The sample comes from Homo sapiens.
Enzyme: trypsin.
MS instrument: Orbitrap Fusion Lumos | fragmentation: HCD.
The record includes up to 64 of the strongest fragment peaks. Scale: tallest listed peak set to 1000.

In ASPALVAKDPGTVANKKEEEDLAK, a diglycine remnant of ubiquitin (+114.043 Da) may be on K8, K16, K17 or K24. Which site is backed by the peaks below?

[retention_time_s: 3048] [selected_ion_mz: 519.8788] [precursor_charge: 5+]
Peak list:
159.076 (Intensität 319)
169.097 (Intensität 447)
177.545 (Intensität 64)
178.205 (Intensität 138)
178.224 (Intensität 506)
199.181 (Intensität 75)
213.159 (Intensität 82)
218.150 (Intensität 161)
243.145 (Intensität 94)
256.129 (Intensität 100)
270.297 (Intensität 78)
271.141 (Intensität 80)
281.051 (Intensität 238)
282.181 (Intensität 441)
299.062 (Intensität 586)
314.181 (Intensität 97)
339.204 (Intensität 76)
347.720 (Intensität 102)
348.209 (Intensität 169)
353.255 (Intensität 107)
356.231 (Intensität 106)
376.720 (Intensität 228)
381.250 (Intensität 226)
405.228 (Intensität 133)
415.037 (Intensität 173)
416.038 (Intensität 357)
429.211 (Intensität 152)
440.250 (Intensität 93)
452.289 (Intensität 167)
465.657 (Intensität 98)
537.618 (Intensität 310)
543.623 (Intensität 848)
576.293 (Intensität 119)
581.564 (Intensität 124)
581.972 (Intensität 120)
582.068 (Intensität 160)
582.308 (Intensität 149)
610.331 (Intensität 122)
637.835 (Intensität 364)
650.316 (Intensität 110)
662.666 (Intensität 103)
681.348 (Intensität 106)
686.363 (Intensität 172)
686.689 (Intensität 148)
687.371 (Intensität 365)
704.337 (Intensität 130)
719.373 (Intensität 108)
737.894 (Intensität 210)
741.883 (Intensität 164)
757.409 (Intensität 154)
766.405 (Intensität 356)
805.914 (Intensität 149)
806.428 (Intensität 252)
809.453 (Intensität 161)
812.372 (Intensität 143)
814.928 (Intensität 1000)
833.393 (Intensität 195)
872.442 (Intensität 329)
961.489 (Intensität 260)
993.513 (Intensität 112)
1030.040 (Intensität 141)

So it is K8: ASPALVAK(+114.04)DPGTVANKKEEEDLAK. The ions y15^3 at 543.623, y12^2 at 687.371 and y15^2 at 814.928 fit K8 and not K16. A fit to y15^3 at 543.623, y12^2 at 687.371 and y15^2 at 814.928 is obtained with K8 and not with K17. A modification at K8 accounts for y15^3 at 543.623, y12^2 at 687.371 and y15^2 at 814.928, whereas one at K24 does not.

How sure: firm
Peaks accounted for:
b2: 159.08
PA internal: 169.10
LV internal: 213.16
y2: 218.15
NK internal: 243.15
b3: 256.13
PAL internal: 282.18
AK(+114.04) internal: 314.18
PALV internal: 381.25
AK(+114.04)D internal: 429.21
b5: 440.25
PALVA internal: 452.29
y15^3: 543.62
y16^3: 581.97
y16^3 iso1: 582.31
y11^2: 637.84
y17^3: 662.67
y18^3: 686.36
y12^2: 687.37
y6: 704.34
y19^3: 719.37
y13^2: 737.89
y14-18^2: 757.41
y14^2: 766.41
y15-18^2: 805.91
y15-17^2: 806.43
y15^2: 814.93
y7: 833.39
y16^2: 872.44
y8: 961.49
y17^2: 993.51